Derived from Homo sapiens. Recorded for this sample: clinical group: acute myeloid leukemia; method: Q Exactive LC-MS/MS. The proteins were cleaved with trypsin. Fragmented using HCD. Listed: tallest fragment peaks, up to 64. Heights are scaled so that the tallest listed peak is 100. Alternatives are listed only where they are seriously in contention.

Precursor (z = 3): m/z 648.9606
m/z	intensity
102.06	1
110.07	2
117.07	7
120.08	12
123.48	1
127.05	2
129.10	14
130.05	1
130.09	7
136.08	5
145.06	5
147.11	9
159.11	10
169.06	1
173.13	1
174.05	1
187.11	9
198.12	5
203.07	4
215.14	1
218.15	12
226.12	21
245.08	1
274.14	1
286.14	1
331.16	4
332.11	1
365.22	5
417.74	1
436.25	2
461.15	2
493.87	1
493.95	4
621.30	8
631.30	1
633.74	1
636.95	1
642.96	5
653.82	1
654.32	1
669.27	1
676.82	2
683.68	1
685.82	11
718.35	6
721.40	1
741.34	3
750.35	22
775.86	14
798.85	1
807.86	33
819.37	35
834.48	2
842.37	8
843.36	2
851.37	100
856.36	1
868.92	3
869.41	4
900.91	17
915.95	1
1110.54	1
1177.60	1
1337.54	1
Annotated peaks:
147.11 y1 +K
218.15 y2 +A
365.22 y3 +F
436.25 y4 +A
721.40 y6 +RE
834.48 y7 +L
417.74 y7++
621.30 y10++ +MM[+15.9949]E
685.82 y11++ +E
750.35 y12++ +E
807.86 y13++ +D
851.37 y14++ +S
900.91 y15++ +V
145.06 b2 +GS
331.16 b4 +VS
129.10 y1-H2O
130.09 y1-NH3
1177.60 y10-CH4SO
653.82 y11-CH4SO++
676.82 y11-H2O++
718.35 y12-CH4SO++
741.34 y12-H2O++
775.86 y13-CH4SO++
798.85 y13-H2O++
819.37 y14-CH4SO++
842.37 y14-H2O++
127.05 b2-H2O
226.12 b3-H2O
117.07 a2
642.96 precursor-H2O+++
159.11 internal SV-CO
187.11 internal SV
203.07 internal SD
245.08 internal DE
274.14 internal SVS
332.11 internal SDE
461.15 internal SDEE
102.06 imm. E
120.08 imm. F
654.32 y11-CH4SO++ 13C
Possible sequences: {"GSVSDEEMM[+15.9949]ELREAFAK": "70%", "GSVSDEEM[+15.9949]MELREAFAK": "30%"}
Species: Homo sapiens